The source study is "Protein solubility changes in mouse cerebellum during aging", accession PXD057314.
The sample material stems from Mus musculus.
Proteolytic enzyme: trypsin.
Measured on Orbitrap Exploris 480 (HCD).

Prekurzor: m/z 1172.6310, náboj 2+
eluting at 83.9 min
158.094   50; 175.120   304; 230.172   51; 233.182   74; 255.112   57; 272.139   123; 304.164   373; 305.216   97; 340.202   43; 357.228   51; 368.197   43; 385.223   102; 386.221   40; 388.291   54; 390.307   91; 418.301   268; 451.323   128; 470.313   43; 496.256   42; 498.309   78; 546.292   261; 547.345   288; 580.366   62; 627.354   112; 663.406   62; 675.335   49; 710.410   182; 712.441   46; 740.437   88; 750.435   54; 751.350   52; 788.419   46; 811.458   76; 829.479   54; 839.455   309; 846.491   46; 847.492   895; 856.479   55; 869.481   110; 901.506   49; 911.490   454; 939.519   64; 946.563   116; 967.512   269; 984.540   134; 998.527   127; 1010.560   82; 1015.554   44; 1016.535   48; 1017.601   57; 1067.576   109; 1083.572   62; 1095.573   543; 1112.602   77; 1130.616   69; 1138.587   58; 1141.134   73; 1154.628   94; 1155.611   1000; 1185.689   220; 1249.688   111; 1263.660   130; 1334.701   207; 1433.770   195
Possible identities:
* [TMTpro]-IEYEQQPAAVPSM[Oxidation]EK[TMTpro] (99%)
Modifications: a TMTpro tag on the N-terminus, oxidation on M13 and a TMTpro tag on K15; Monoisotopic mass: 2343.2277 Da; Mass error: +8.4 ppm; Matched intensity: 55%; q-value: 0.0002; Neutral mass: 2343.247 Da; Order taken from the database: P7-A8, P11-M13
Assignments: cleaved tag at 305.216 | int QPAA at 368.197 | a1 at 390.307 | b1 at 418.301 | y1 at 451.323 | b2 at 547.345 | y2 at 580.366 | y3-CH4SO at 663.406 | b3 at 710.410 | y4-CH4SO at 750.435 | a4 at 811.458 | b4 at 839.455 | y5-CH4SO at 847.492 | y5 at 911.490 | a5 at 939.519 | y6-CH4SO at 946.563 | b5 at 967.512 | y6 at 1010.560 | y7-CH4SO at 1017.601 | a6 at 1067.576 | b6 at 1095.573 | y9-CH4SO at 1185.689 | y9 at 1249.688 | b8 at 1263.660 | b9 at 1334.701 | b10 at 1433.770